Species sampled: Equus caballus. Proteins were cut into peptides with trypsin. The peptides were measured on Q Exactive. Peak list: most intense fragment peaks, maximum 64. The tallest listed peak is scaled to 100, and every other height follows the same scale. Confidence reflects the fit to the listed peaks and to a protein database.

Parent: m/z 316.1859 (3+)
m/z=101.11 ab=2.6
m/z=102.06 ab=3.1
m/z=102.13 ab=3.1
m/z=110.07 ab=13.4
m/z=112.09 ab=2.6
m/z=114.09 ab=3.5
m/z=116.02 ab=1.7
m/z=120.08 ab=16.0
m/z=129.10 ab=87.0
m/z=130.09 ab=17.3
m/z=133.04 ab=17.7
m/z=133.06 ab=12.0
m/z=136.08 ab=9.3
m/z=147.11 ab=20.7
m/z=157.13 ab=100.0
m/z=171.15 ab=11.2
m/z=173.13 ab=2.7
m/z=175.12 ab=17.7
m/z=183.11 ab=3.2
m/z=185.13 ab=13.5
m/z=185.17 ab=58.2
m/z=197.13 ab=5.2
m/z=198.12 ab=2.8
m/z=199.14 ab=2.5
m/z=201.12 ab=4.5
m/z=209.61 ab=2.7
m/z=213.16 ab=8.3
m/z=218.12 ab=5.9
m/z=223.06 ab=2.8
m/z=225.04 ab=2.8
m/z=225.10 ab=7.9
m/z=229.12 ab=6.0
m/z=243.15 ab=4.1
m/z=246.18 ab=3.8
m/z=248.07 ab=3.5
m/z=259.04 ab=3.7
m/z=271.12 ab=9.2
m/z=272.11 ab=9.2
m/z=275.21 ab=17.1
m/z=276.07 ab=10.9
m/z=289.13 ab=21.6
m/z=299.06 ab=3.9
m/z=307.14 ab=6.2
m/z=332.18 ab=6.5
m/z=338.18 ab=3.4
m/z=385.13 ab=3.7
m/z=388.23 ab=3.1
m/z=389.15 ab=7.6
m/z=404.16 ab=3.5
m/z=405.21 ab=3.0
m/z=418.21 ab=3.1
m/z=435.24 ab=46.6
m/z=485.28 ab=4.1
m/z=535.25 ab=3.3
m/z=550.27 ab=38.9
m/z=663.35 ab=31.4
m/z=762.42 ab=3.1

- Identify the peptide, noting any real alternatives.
  AIVLDC[+57.0215]KK
Assignment confidence: 0.99

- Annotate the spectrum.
  147.11: y1
275.21: y2
435.24: y3
218.12: y3 2+
550.27: y4
663.35: y5
332.18: y5 2+
762.42: y6
185.13: b2
129.10: y1-H2O
130.09: y1-NH3
418.21: y3-NH3
209.61: y3-NH3 2+
157.13: a2
185.17: internal IV-CO
201.12: internal LD-CO
213.16: internal IV
229.12: internal LD
248.07: internal DC[+57.0215]-CO
276.07: internal DC[+57.0215]
289.13: internal C[+57.0215]K
389.15: internal LDC[+57.0215]
404.16: internal DC[+57.0215]K
101.11: imm(K)
133.04: imm(C(cam))